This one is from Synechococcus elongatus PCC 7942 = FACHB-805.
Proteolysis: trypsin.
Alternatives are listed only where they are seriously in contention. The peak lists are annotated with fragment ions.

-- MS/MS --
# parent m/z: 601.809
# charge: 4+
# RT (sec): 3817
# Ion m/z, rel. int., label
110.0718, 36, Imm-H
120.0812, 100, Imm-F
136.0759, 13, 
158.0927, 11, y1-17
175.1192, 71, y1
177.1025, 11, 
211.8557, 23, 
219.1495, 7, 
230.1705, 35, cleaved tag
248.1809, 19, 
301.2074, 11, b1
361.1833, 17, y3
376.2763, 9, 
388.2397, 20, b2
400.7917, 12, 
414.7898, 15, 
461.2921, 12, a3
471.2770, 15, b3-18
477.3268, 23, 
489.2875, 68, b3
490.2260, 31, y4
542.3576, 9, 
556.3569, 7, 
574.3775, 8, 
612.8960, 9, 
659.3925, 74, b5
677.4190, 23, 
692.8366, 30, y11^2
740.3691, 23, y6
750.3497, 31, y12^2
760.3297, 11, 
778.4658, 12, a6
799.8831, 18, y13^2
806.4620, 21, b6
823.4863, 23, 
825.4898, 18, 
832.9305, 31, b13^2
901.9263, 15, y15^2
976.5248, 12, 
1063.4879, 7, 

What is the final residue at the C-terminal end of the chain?
Arginine, i.e. R.

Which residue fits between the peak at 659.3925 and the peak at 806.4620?
Spacing 147.0695 -> phenylalanine (F), residue mass 147.0684.

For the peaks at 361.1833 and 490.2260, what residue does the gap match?
Observed 129.0427, residue mass 129.0426, matched to glutamate (E).

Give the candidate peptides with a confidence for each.
[+229.1629]-ASTLGFVDLMREDHIEADR (very strong)

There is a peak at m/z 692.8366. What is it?
You are looking at y11^2 at m/z 692.8366, which corresponds to the last 11 residues (LMREDHIEADR), charge 2+.

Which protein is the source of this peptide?
Ribulose bisphosphate carboxylase large chain (cbbL, Q31NB3), residues 337 to 355.